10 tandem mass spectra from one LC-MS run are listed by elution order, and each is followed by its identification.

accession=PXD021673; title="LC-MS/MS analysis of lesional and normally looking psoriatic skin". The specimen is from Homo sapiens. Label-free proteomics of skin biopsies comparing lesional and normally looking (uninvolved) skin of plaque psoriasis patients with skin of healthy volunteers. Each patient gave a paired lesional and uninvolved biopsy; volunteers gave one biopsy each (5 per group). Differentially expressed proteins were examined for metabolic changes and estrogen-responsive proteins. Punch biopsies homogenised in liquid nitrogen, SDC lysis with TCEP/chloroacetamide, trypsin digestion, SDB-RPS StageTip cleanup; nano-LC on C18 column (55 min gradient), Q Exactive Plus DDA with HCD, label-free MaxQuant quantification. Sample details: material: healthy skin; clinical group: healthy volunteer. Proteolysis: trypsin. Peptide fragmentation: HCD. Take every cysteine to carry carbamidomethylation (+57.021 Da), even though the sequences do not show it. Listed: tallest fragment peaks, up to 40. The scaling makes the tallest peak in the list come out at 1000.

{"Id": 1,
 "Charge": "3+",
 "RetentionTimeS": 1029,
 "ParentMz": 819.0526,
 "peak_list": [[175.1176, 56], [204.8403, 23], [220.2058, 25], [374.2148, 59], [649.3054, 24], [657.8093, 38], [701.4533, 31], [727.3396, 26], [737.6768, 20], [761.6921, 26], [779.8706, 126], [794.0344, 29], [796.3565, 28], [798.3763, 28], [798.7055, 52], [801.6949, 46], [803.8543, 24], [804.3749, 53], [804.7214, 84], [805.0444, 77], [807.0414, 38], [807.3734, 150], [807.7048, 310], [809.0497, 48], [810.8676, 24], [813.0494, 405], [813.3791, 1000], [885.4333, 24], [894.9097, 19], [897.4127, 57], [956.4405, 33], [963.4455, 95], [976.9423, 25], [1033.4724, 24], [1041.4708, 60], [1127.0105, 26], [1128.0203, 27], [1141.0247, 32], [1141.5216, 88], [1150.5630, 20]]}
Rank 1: QSGTRHTESSSRGQAASSHEQAR
Probability: 90%
Mods: none | Chemical formula: C94H155N39O39 | Calculated monoisotopic mass: 2454.1344 Da | Precursor mass error: +0.6 ppm | Protein match: Filaggrin (FLG, P20930)
Explained peaks:
y1: 175.1176
y3: 374.2148
y6: 727.3396
y8: 885.4333
y9: 956.4405
y11: 1141.5216
y15++: 779.8706
y17++: 894.9097
y18++: 963.4455
b8: 897.4127
b12++: 657.8093
b19++: 976.9423
b20++: 1041.4708
b22++: 1141.0247
y7-H2O: 796.3565
b6-H2O: 649.3054
p-H2O+++: 813.0494
p-NH3+++: 813.3791

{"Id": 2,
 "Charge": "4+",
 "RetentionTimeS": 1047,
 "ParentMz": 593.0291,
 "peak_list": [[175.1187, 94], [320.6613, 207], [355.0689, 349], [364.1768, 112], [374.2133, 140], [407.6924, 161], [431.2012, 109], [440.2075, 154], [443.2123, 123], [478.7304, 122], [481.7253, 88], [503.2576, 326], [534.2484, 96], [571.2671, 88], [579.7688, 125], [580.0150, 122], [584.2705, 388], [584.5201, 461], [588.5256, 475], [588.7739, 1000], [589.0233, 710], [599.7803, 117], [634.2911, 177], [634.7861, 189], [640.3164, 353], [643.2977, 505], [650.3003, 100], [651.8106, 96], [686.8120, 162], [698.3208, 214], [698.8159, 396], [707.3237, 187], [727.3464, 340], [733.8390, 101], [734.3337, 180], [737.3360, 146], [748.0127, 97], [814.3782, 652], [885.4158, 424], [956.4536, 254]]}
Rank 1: QSGTRHTQTSSGGQAASSHEQAR
Probability: 99%
Mods: none | Chemical formula: C91H149N37O38 | Calculated monoisotopic mass: 2368.0864 Da | Precursor mass error: +0.4 ppm | Protein match: Filaggrin (FLG, P20930)
Explained peaks:
y1: 175.1187
y3: 374.2133
y4: 503.2576
y5: 640.3164
y5++: 320.6613
y6: 727.3464
y6++: 364.1768
y7: 814.3782
y7++: 407.6924
y8: 885.4158
y8++: 443.2123
y9: 956.4536
y9++: 478.7304
y11++: 571.2671
y12++: 599.7803
y14++: 686.8120
y15++: 737.3360
b13++: 643.2977
b14++: 707.3237
b6-NH3: 650.3003
b8-NH3++: 440.2075
b10-NH3++: 534.2484
b13-H2O++: 634.2911
b13-NH3++: 634.7861
b14-H2O++: 698.3208
b14-NH3++: 698.8159
b15-H2O++: 733.8390
b15-NH3++: 734.3337
p-H2O++++: 588.5256
p-NH3++++: 588.7739
p-NH3++++ isotope: 589.0233

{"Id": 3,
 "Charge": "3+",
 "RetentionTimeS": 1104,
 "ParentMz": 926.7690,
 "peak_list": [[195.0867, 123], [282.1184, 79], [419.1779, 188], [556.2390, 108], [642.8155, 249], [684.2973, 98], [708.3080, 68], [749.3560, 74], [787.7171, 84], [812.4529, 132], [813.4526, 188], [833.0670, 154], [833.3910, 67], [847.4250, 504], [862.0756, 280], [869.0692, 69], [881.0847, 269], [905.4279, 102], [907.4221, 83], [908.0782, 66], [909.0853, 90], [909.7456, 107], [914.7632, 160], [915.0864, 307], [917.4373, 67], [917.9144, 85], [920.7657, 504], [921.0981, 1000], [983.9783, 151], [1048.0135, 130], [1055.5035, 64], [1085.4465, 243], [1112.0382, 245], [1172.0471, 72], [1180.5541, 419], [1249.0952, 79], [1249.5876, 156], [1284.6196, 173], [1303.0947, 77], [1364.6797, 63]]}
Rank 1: HGSHHQQSADSSRHSGIGHGQASSAVR
Probability: 90%
Mods: none | Chemical formula: C110H172N46O40 | Calculated monoisotopic mass: 2777.2839 Da | Precursor mass error: +0.5 ppm | Protein match: Filaggrin (FLG, P20930)
Explained peaks:
y17++: 847.4250
y20++: 983.9783
y21++: 1048.0135
y22++: 1112.0382
y23++: 1180.5541
y24++: 1249.0952
y24+++: 833.0670
y25+++: 862.0756
y26+++: 881.0847
b2: 195.0867
b3: 282.1184
b4: 419.1779
b5: 556.2390
b6: 684.2973
b10: 1085.4465
b13++: 708.3080
b17++: 905.4279
y23-NH3++: 1172.0471
p-H2O+++: 920.7657
p-NH3+++: 921.0981
y24++ isotope: 1249.5876

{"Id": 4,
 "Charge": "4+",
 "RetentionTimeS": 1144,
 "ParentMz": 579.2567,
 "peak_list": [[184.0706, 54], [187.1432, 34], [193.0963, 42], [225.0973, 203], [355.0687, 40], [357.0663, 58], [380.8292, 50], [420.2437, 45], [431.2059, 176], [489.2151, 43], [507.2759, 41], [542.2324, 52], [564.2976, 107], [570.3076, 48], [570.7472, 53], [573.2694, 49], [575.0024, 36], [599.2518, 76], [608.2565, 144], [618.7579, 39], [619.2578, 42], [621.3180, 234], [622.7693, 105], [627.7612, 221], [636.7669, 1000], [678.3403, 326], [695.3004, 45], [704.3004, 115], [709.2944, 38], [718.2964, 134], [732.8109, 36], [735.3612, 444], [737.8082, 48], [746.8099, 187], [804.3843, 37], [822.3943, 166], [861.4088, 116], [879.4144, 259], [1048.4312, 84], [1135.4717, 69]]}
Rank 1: HSSGGGSRGGSSSGGGYGSGGGGSSSVK
Probability: 90%
Mods: none | Chemical formula: C88H140N34O40 | Calculated monoisotopic mass: 2312.9966 Da | Precursor mass error: +0.5 ppm | Protein match: Keratin, type II cytoskeletal 2 epidermal (KRT2, P35908)
Explained peaks:
y4: 420.2437
y5: 507.2759
y6: 564.2976
y7: 621.3180
y8: 678.3403
y9: 735.3612
y10: 822.3943
y11: 879.4144
b2: 225.0973
b15++: 608.2565
b16++: 636.7669
b17++: 718.2964
b18++: 746.8099
y10-H2O: 804.3843
y11-H2O: 861.4088
y11-H2O++: 431.2059
b8-NH3: 709.2944
b13-H2O++: 542.2324
b15-H2O++: 599.2518
b16-H2O++: 627.7612
b18-H2O++: 737.8082
p-NH3++++: 575.0024

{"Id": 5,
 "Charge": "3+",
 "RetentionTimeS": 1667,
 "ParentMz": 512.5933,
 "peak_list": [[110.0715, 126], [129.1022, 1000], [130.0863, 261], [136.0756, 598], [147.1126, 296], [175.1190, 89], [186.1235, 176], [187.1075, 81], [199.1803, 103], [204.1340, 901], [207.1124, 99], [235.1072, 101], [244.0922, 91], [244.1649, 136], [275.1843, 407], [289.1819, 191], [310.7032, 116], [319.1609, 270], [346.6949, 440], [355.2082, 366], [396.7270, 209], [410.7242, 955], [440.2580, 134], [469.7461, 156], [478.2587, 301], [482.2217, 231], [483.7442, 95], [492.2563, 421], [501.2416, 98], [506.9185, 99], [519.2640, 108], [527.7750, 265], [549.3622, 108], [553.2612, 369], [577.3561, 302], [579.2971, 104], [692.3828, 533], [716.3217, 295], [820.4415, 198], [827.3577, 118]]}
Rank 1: LLRGHDQYAYDGK
Probability: 99%
Mods: none | Chemical formula: C68H102N20O21 | Calculated monoisotopic mass: 1534.7528 Da | Precursor mass error: +3.4 ppm | Protein match: HLA class I histocompatibility antigen, B alpha chain (HLA-B, P01889)
Explained peaks:
y1: 147.1126
y2: 204.1340
y3: 319.1609
y4: 482.2217
y5: 553.2612
y6: 716.3217
b5: 577.3561
b5++: 289.1819
b6: 692.3828
b6++: 346.6949
b7: 820.4415
b7++: 410.7242
b8++: 492.2563
b9++: 527.7750
y1-H2O: 129.1022
y1-NH3: 130.0863
y2-H2O: 186.1235
y2-NH3: 187.1075
y7-NH3: 827.3577
b8-NH3++: 483.7442
b9-NH3++: 519.2640
a2: 199.1803
a5: 549.3622
p-NH3+++: 506.9185
internal YA-CO: 207.1124
internal YA: 235.1072
internal DQ: 244.0922
H immonium: 110.0715
Y immonium: 136.0756

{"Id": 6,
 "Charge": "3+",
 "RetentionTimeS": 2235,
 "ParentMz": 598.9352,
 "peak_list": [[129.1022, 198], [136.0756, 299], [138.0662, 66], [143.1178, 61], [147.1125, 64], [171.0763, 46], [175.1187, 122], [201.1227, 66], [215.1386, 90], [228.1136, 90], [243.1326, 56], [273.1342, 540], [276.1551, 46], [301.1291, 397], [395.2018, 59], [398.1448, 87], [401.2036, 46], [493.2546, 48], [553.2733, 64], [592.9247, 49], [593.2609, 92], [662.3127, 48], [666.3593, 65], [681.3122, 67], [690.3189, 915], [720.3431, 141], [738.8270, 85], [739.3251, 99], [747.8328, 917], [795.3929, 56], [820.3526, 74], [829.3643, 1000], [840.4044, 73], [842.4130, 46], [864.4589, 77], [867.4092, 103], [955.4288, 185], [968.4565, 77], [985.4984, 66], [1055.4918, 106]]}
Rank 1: HYDGSYSTFGERYGR
Probability: 99%
Mods: none | Chemical formula: C79H107N23O26 | Calculated monoisotopic mass: 1793.7758 Da | Precursor mass error: +4.5 ppm | Protein match: Alpha-2-macroglobulin (A2M, P01023)
Explained peaks:
y1: 175.1187
y3: 395.2018
y4++: 276.1551
y12++: 690.3189
y13++: 747.8328
y14++: 829.3643
b2: 301.1291
y6-NH3: 720.3431
y7-NH3: 867.4092
y8-NH3: 968.4565
y9-NH3: 1055.4918
y12-H2O++: 681.3122
y13-H2O++: 738.8270
y13-NH3++: 739.3251
y14-H2O++: 820.3526
b3-H2O: 398.1448
a2: 273.1342
p-H2O+++: 592.9247
p-NH3+++: 593.2609
Y immonium: 136.0756

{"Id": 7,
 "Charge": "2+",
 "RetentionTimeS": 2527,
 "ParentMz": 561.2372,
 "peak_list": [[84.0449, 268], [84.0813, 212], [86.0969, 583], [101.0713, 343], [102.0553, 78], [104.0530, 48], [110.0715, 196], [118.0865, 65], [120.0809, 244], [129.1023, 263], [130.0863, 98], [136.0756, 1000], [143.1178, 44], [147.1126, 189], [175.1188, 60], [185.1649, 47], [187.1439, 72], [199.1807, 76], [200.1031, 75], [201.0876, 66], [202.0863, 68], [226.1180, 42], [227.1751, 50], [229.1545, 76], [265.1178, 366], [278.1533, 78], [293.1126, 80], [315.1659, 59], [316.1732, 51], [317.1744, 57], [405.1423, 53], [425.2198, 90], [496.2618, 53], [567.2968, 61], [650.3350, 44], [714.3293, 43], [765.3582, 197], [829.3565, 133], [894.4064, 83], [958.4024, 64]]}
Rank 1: YEDM(ox)AAFMK
Probability: 99%
Mods: oxidation on M4 | Chemical formula: C49H72N10O16S2 | Calculated monoisotopic mass: 1120.4569 Da | Precursor mass error: +2.6 ppm | Protein match: 14-3-3 protein sigma (SFN, P31947)
Explained peaks:
y1: 147.1126
y2: 278.1533
y3: 425.2198
y4: 496.2618
y5: 567.2968
y6: 714.3293
y7: 829.3565
y8: 958.4024
b2: 293.1126
y1-H2O: 129.1023
y1-NH3: 130.0863
y6-CH4SO: 650.3350
y7-CH4SO: 765.3582
y8-CH4SO: 894.4064
a2: 265.1178
internal DM(ox)AA: 405.1423
E-H2O immonium: 84.0449
K-NH3 immonium: 84.0813
E immonium: 102.0553
M immonium: 104.0530
F immonium: 120.0809
Y immonium: 136.0756

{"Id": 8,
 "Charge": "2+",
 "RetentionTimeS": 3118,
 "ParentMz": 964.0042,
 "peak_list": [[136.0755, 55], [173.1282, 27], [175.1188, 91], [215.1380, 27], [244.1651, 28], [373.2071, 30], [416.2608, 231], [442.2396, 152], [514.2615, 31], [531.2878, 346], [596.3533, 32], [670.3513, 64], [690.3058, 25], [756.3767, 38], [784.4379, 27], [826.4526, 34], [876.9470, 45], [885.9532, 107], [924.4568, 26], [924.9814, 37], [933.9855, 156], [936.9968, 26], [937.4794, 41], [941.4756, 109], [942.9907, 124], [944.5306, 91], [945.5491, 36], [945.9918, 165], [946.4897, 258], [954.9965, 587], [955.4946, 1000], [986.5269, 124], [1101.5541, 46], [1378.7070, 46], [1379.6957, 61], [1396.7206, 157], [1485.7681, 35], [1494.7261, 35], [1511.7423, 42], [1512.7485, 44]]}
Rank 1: ARVDVERDNLLDDLQR
Probability: 90%
Mods: none | Chemical formula: C79H135N27O29 | Calculated monoisotopic mass: 1925.9919 Da | Precursor mass error: +1.0 ppm | Protein match: Desmin (DES, P17661)
Explained peaks:
y1: 175.1188
y3: 416.2608
y4: 531.2878
y8: 986.5269
y9: 1101.5541
y12: 1485.7681
b4: 442.2396
b6: 670.3513
b7: 826.4526
b8: 941.4756
b12: 1396.7206
b13: 1511.7423
b13++: 756.3767
b15++: 876.9470
y4-NH3: 514.2615
b8-NH3: 924.4568
b12-H2O: 1378.7070
b12-NH3: 1379.6957
b13-NH3: 1494.7261
p-H2O++: 954.9965
p-NH3++: 955.4946
b13 isotope: 1512.7485

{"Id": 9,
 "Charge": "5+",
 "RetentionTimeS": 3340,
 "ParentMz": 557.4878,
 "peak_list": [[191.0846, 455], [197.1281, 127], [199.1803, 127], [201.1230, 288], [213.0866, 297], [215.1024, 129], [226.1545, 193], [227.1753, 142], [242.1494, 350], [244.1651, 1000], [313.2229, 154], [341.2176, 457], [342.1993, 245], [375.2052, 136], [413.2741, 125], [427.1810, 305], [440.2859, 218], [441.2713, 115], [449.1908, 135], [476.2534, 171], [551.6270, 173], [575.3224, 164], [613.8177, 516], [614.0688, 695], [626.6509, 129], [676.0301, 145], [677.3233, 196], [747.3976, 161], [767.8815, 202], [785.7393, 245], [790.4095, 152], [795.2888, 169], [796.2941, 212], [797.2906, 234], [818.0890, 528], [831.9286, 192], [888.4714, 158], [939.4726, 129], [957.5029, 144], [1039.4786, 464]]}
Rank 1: ISMPDVDLHLKGPNVKGEYDVTMPK
Probability: 99%
Mods: none | Chemical formula: C123H199N31O38S2 | Calculated monoisotopic mass: 2782.4034 Da | Precursor mass error: -0.3 ppm | Protein match: Neuroblast differentiation-associated protein AHNAK (AHNAK, Q09666)
Explained peaks:
y2: 244.1651
y3: 375.2052
y4: 476.2534
y5: 575.3224
y9: 1039.4786
y14++: 767.8815
y15++: 831.9286
y16++: 888.4714
y18+++: 676.0301
y20+++: 747.3976
y21+++: 785.7393
y22+++: 818.0890
b2: 201.1230
y2-H2O: 226.1545
internal PDVD: 427.1810
internal PDVDLH: 677.3233

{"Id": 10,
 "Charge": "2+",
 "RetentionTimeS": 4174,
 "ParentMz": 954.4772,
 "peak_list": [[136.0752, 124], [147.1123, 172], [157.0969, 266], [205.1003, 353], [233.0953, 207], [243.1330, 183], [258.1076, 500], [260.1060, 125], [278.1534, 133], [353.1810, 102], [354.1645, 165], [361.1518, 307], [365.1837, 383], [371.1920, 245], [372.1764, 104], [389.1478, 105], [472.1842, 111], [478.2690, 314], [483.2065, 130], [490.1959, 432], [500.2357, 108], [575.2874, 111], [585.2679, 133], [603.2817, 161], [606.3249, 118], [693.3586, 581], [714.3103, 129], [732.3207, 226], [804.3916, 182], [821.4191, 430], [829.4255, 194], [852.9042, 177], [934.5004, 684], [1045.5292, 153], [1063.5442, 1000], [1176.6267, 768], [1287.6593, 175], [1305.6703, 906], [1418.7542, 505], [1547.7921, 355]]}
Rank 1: TMQELEIELQSQLSMK
Probability: 99%
Mods: none | Chemical formula: C80H138N20O29S2 | Calculated monoisotopic mass: 1906.9380 Da | Precursor mass error: +1.0 ppm | Protein match: Keratin, type I cytoskeletal 15 (KRT15, P19012)
Explained peaks:
y1: 147.1123
y2: 278.1534
y3: 365.1837
y4: 478.2690
y5: 606.3249
y6: 693.3586
y7: 821.4191
y8: 934.5004
y9: 1063.5442
y10: 1176.6267
y11: 1305.6703
y12: 1418.7542
y13: 1547.7921
b2: 233.0953
b3: 361.1518
b4: 490.1959
b5: 603.2817
b6: 732.3207
y7-NH3: 804.3916
y9-H2O: 1045.5292
y11-H2O: 1287.6593
y14-H2O++: 829.4255
b4-H2O: 472.1842
b5-H2O: 585.2679
b6-H2O: 714.3103
a2: 205.1003
a5: 575.2874
internal EL: 243.1330
internal QE: 258.1076
internal MQ: 260.1060
internal QEL-H2O: 353.1810
internal ELE-H2O: 354.1645
internal QEL: 371.1920
internal ELE: 372.1764
internal MQE: 389.1478
internal QELE: 500.2357